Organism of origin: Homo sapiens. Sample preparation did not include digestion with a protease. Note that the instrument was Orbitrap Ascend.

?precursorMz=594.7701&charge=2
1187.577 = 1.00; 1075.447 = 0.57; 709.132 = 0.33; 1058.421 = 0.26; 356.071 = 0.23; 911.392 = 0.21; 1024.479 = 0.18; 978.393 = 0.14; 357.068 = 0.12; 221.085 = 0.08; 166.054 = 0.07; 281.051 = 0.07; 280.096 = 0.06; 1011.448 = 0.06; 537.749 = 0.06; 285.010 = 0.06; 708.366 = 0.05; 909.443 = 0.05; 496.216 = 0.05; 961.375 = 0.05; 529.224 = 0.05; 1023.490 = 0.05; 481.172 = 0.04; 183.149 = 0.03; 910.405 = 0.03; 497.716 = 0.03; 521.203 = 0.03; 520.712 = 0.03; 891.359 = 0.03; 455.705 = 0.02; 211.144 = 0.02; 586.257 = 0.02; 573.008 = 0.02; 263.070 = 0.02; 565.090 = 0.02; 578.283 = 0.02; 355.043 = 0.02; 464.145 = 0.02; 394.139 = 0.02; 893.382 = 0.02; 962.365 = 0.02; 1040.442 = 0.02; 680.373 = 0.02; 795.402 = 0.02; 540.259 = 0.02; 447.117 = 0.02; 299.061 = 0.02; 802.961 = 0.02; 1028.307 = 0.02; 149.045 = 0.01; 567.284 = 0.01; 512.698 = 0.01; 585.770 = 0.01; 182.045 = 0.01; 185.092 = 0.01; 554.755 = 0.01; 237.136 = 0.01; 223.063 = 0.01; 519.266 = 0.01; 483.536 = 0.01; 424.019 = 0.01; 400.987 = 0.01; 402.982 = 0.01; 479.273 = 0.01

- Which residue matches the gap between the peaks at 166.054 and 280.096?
  The gap equals 114.042 and corresponds to asparagine (N), which has a residue mass of 114.043.

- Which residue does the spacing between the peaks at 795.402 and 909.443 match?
  Difference 114.041, in line with asparagine (N) (residue mass 114.043).

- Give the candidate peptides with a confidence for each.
  IPSSSHVSNNM(+15.99)
Confidence: near certain, 99%

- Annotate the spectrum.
  y1 = 166.054, a2 = 183.149, b2 = 211.144, y2-17 = 263.070, y2 = 280.096, y3 = 394.139, y4-17 = 464.145, y4 = 481.172, internal PSSSH = 496.216, y10-18^2+ = 529.224, prec-17^2+ = 586.257, a7 = 680.373, b7 = 708.366, b8 = 795.402, y8 = 891.359, b9 = 909.443, y9-17 = 961.375, y9 = 978.393, y10-64 = 1011.448, b10 = 1023.490, y10-17 = 1058.421, y10 = 1075.447

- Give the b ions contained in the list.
  b2, b7, b8, b9 and b10.

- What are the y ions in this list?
  y1, y2, y3, y4, y8, y9 and y10.

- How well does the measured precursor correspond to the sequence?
  Calculated m/z: 594.7693; error: +1.3 ppm.